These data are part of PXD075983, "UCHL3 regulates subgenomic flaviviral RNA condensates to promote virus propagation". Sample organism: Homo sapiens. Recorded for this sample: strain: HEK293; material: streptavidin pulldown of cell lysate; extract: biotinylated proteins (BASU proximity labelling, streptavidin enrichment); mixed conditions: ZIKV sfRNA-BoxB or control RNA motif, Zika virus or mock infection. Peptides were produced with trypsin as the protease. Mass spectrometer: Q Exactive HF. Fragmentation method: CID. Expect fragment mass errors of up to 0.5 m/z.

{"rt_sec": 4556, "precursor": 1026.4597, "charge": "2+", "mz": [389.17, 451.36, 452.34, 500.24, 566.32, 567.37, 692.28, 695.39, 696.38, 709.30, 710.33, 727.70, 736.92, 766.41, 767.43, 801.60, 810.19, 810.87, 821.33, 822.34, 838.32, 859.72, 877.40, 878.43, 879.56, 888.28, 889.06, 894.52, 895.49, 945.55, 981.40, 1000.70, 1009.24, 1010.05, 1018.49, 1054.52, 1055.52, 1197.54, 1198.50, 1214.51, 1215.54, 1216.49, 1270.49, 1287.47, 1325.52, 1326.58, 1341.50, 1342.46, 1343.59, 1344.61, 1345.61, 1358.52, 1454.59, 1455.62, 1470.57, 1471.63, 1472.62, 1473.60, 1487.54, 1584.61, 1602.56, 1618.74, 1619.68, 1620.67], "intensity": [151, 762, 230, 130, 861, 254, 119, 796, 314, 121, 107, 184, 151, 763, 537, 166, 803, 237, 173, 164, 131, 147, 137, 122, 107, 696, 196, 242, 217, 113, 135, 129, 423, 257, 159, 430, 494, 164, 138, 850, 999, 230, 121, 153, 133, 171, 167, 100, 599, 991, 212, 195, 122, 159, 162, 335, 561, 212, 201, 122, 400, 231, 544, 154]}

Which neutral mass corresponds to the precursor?
From (m/z − 1.00728) × 2 we get 2050.905 Da.

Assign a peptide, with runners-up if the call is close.
YNGVFQEC(cam)C(cam)QAEDK(tmtpro), probability 99%

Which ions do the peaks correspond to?
mz,ion
451.36,y1
452.34,y1 13C
566.32,y2
567.37,y2 13C
692.28,b6-NH3
695.39,y3
696.38,y3 13C
709.30,b6
766.41,y4
810.19,y10^2
821.33,b7-NH3
838.32,b7
877.40,y5-NH3
888.28,y12^2
894.52,y5
981.40,b8-NH3
1054.52,y6
1197.54,y7-NH3
1198.50,y7-NH3 13C
1214.51,y7
1326.58,y8-NH3
1343.59,y8
1454.59,y9-NH3
1471.63,y9
1584.61,b13-NH3
1618.74,y10

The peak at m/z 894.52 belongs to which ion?
The signal at m/z 894.52 corresponds to y5, namely the last 5 residues (QAEDK), charge 1+.